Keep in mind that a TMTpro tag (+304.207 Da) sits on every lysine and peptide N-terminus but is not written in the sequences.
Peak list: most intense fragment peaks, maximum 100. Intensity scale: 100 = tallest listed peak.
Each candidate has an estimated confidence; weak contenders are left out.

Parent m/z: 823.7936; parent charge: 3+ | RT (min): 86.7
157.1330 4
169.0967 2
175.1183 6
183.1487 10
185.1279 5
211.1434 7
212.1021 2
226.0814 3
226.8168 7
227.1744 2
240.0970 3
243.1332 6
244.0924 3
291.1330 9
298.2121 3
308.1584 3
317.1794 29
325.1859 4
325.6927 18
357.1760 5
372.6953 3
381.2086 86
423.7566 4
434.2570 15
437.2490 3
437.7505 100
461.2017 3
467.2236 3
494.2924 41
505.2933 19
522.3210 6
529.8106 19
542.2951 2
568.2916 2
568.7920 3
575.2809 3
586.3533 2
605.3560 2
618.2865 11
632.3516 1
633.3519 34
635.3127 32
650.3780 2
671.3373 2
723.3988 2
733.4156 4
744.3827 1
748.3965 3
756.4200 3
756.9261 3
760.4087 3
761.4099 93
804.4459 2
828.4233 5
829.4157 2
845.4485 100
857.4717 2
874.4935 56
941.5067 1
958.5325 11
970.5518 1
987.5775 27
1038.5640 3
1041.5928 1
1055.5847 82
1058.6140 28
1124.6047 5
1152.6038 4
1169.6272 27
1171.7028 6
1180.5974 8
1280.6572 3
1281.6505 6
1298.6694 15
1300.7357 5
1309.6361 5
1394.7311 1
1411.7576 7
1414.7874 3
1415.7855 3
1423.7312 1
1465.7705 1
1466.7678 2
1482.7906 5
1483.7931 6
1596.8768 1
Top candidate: EAQQLLALENPLPLPAYER, confident, 99%
Formula: C106[13C]7H182N26[15N]2O33; Backbone bonds with an ion: 16 of 18; Observed mass: 2468.359 Da; Residues the ladder does not order: P15-A16, Y17-E18
Peaks accounted for: y1 (175.1183) | y3 (467.2236) | y5 (635.3127) | y6 (748.3965) | y7 (845.4485) | y8 (958.5325) | y9 (1055.5847) | y10 (1169.6272) | y11 (1298.6694) | y12 (1411.7576) | y13 (1482.7906) | b1 (434.2570) | b2 (505.2933) | b3 (633.3519) | b4 (761.4099) | b5 (874.4935) | b6 (987.5775) | b7 (1058.6140) | b8 (1171.7028) | b9 (1300.7357) | b10 (1414.7874) | y5-17 (618.2865) | y7-17 (828.4233) | y8-17 (941.5067) | y9-17 (1038.5640) | y10-17 (1152.6038) | y11-18 (1280.6572) | y11-17 (1281.6505) | y12-17 (1394.7311) | y13-17 (1465.7705) | b4-17 (744.3827) | b5-17 (857.4717) | b6-17 (970.5518) | b7-17 (1041.5928) | a3 (605.3560) | a4 (733.4156) | internal-LA-28 (157.1330) | internal-PA (169.0967) | internal-PL-28 (183.1487) | internal-LA (185.1279) | internal-PL (211.1434) | internal-NP (212.1021) | internal-EN-18 (226.0814) | internal-LL (227.1744) | internal-LE (243.1332) | internal-EN (244.0924) | internal-LLA (298.2121) | internal-NPL (325.1859) | internal-LEN (357.1760) | internal-PAYE (461.2017) | internal-PLPAY (542.2951) | internal-PLPAYE (671.3373) | b10 M+1 (1415.7855) | y13-17 M+1 (1466.7678) | y13 M+1 (1483.7931)

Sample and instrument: Proteins were digested with trypsin. The data come from Orbitrap Fusion Lumos.